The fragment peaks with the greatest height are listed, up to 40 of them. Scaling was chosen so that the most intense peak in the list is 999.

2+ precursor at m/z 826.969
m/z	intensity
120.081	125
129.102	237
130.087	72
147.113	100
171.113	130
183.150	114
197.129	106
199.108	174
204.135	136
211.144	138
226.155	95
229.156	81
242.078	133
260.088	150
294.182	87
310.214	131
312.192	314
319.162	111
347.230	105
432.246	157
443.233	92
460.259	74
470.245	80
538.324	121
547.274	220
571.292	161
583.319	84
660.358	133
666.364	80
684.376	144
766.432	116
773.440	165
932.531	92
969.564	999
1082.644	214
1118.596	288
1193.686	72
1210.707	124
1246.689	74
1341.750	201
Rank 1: TPLMQLPVLIDLN[Deamidated]GK
Probability: 99%
Modifications: deamidation on N13; Formula: C75H129N17O22S; Theoretical neutral mass: 1651.9219 Da; Order taken from the database: T1-P2, P7-V8
Annotated peaks:
- 129.102: y1-H2O
- 130.087: y1-NH3
- 147.113: y1
- 171.113: a2
- 183.150: int PL-CO
- 197.129: int PV
- 199.108: b2
- 204.135: y2
- 211.144: int PL
- 294.182: b3-H2O
- 310.214: int LPV
- 312.192: b3
- 319.162: y3
- 432.246: y4
- 443.233: b4
- 470.245: int PLMQ
- 538.324: int PVLID
- 547.274: y5
- 571.292: b5
- 660.358: y6
- 666.364: b6-H2O
- 684.376: b6
- 773.440: y7
- 969.564: y9
- 1082.644: y10
- 1193.686: y11-NH3
- 1210.707: y11
- 1341.750: y12

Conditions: Proteins were cut into peptides with trypsin. Mass spectrometer used: Q Exactive.